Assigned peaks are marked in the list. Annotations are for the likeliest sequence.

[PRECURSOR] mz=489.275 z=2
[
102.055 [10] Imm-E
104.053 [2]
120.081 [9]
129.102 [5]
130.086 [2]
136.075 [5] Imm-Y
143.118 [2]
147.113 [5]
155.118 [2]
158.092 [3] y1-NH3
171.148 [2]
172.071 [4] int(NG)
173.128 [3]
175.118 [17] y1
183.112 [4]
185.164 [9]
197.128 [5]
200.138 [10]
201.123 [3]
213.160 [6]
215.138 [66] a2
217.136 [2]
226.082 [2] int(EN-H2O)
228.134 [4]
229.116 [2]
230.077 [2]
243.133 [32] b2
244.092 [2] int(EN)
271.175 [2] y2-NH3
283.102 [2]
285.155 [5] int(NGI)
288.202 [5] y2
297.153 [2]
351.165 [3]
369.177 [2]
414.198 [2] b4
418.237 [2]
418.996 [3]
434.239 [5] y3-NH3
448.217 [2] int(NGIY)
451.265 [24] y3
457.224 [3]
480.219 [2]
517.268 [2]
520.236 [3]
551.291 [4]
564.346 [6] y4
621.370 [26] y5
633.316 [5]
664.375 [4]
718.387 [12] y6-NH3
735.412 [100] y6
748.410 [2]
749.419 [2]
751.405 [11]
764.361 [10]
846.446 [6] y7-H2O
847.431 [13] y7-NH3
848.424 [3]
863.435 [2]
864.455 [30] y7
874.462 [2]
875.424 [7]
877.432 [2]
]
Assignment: LENGIYLR (99%)
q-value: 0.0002; Organism: Marchantia polymorpha; Measured neutral mass: 976.535 Da; Order not fixed by the main ion series: none

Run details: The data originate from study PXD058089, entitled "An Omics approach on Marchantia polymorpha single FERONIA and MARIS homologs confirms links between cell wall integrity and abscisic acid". The biological source of the sample is Marchantia polymorpha. Conditions of this sample: run type: fraction series; material: thallus with rhizoids; pooled conditions: Tak-1, Tak-2, Mpfer-1, Mpmri-1; extract: strong cation exchange fractionation; fraction: SCX fraction 6. Digestion was done with trypsin. Precursors were fragmented using HCD; instrument: Q Exactive Plus.